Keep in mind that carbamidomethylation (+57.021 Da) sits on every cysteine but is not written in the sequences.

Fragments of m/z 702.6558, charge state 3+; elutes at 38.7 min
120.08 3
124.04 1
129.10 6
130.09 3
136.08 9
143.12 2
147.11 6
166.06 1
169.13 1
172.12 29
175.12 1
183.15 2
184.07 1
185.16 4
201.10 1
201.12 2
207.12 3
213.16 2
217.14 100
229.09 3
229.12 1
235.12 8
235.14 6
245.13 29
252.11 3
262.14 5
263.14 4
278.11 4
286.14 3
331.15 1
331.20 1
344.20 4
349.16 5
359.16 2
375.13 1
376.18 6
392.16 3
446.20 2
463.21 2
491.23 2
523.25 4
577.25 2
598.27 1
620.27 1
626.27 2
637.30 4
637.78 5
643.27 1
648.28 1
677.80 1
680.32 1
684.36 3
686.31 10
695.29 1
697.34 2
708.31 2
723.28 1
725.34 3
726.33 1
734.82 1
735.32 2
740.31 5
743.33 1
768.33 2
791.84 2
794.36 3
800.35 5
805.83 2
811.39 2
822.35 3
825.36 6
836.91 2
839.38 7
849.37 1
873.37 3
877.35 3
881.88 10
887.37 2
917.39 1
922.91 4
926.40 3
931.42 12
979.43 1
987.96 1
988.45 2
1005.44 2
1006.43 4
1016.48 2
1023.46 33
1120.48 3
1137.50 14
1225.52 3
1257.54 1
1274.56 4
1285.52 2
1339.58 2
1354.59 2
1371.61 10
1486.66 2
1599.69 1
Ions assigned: y1 +K 147.11, y2 +D 262.14, y3 +N 376.18, y4 +F 523.25, y5 +N 637.30, y6 +M 768.33, y7 +G 825.36, y8 +T 926.40, y9 +P 1023.46, y10 +N 1137.50, y11 +H 1274.56, y11++ 637.78, y12 +P 1371.61, y12++ 686.31, y13++ +N 743.33, y14 +N 1599.69, y14++ 800.35, y15++ +Y 881.88, y16++ +V 931.42, y17++ +I 987.96, b2 +MI 245.13, b3 +V 344.20, b16++ 922.91, y1-H2O 129.10, y1-NH3 130.09, y3-NH3 359.16, y5-NH3 620.27, y9-H2O 1005.44, y9-NH3 1006.43, y10-NH3 1120.48, y12-NH3 1354.59, y12-NH3++ 677.80, y13-NH3++ 734.82, y14-NH3++ 791.84, y15-NH3++ 873.37, b13-H2O++ 726.33, a2 217.14, IV-CO internal 185.16, NN-CO internal 201.10, PH-CO internal 207.12, IV internal 213.16, NN internal 229.09, PH internal 235.12, VY-CO internal 235.14, HN internal 252.11, VY internal 263.14, YN internal 278.11, NPH internal 349.16, YNN internal 392.16, NNPH internal 463.21, VYNN internal 491.23, PTGMNF internal 648.28, imm. F 120.08, imm. Y 136.08, y13-NH3++ 13C 735.32
ID: MIVYNNPHNPTGMNFNDK [confident]
Modifications: none
Precursor mass error: -0.1 ppm
Matched intensity: 77%
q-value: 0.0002
Measured neutral mass: 2104.946 Da
Order not shown by the fragments: none

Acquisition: The proteins had been digested by trypsin. Fragmentation: HCD; instrument: Orbitrap Exploris 480.